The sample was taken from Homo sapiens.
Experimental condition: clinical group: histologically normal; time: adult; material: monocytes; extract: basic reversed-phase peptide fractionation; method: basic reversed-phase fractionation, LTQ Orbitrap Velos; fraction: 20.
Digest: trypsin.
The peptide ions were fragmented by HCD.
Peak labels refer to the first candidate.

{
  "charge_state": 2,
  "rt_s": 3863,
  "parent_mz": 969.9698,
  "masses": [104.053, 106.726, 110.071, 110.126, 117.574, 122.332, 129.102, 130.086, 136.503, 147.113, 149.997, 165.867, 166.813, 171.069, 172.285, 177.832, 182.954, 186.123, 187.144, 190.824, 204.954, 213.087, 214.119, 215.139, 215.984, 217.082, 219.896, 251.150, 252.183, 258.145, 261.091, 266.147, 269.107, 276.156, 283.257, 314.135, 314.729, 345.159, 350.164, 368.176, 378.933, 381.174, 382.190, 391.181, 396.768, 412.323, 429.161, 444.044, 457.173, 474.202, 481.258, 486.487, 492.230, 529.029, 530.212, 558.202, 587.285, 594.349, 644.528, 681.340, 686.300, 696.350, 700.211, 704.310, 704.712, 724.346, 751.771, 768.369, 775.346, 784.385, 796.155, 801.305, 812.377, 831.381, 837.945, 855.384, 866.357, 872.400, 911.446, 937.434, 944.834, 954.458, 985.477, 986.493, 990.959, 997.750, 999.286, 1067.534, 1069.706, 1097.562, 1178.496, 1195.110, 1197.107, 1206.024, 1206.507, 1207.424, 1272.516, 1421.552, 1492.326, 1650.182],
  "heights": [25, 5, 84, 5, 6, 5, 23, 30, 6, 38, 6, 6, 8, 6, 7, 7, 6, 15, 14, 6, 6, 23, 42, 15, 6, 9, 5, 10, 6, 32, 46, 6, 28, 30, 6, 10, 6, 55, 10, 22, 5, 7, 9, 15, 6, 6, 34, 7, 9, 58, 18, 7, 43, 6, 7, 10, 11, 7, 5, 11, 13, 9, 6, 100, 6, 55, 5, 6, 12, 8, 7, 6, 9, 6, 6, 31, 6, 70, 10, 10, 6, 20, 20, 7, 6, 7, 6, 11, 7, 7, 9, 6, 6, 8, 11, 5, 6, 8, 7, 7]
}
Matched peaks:
ion	m/z
y1 +K	147.113
y2 +E	276.156
y3 +D	391.181
y4 +T	492.230
y6 +PD	704.310
y7 +A	775.346
y8 +P	872.400
y9 +L	985.477
b2 +[+43.0058]-GL	214.119
b3 +M	345.159
b4 +E	474.202
b5 +L	587.285
b6 +H	724.346
b7 +M	855.384
b8 +V	954.458
b9 +L	1067.534
y1-H2O	129.102
y1-NH3	130.086
y2-H2O	258.145
y6-H2O	686.300
y16-NH3 2+	911.446
a2	186.123
a6	696.350
internal-PD	213.087
internal-DT	217.082
internal-LH	251.150
internal-ME	261.091
internal-HM	269.107
internal-PDT	314.135
internal-HMV	368.176
internal-PAPD	381.174
internal-LHM	382.190
internal-PDTD	429.161
internal-LHMV	481.258
internal-PDTDE	558.202
M immonium	104.053
H immonium	110.071
Best hit: [+43.0058]-GLMELHMVLPAPDTDEK (confidence 0.99)
Chemical formula: C83H135N21O28S2; Theoretical neutral mass: 1937.9227 Da; Bonds covered: 14 of 16; Protein: Stalled ribosome sensor GCN1 (GCN1, Q92616)